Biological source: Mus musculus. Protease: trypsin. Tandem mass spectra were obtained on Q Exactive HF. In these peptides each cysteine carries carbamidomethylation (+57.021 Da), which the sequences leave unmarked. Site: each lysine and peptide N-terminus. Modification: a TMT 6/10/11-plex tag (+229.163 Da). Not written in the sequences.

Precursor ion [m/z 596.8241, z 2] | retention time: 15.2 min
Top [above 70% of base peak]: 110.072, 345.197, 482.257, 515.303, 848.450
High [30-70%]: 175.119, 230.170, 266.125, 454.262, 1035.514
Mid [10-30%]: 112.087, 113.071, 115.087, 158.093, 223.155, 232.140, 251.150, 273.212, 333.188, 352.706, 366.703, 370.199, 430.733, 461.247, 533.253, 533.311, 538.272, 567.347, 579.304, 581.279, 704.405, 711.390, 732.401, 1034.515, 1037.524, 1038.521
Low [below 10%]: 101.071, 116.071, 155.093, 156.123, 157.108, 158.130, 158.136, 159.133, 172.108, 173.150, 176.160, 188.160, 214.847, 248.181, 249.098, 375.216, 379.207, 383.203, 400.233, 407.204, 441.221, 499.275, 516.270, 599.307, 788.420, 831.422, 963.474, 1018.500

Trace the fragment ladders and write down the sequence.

The precursor, m/z 596.8241 with charge state 2+, has neutral mass 1191.634 Da.

The y series goes from the C-terminus, and its starting value is water plus a proton (19.018):
y1 175.119: +156.101 = R
y2 232.140: +57.021 = G
y3 333.188: +101.048 = T
y4 461.247: +128.059 = Q
y6 711.390: +250.143 = a gap consistent with H + L/I
y7 848.450: +137.060 = H
Taking the last y ion from MH+ leaves 344.19 = D with the terminal +229.16

Stepping through the b ions from the N-terminus, beginning from a proton (1.007):
b1 345.197: +344.190 = D with the terminal +229.16
b2 482.257: +137.060 = H
b4 732.401: +250.144 = a gap consistent with H + L/I

These singly charged ions give only part of the sequence: DH<250.144>QTGR.

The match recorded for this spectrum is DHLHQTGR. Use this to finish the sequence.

250.144 = LH (calculated 250.143)
The whole peptide comes to 1191.631 Da, against 1191.634 measured.

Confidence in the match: 0.99
Marked peaks: 101.07 [Imm-Q] | 110.07 [Imm-H] | 112.09 [Imm-R-17] | 157.11 [y1-18] | 158.09 [y1-17] | 175.12 [y1] | 223.16 [int(HL-28)] | 230.17 [cleaved tag] | 232.14 [y2] | 251.15 [int(HL)] | 266.13 [int(HQ)] | 333.19 [y3] | 345.20 [b1] | 366.70 [b4(2+)] | 379.21 [int(LHQ)] | 430.73 [b5(2+)] | 454.26 [a2] | 461.25 [y4] | 482.26 [b2] | 516.27 [int(HLHQ)] | 567.35 [a3] | 581.28 [y5-17] | 704.41 [a4] | 711.39 [y6] | 732.40 [b4] | 831.42 [y7-17] | 848.45 [y7]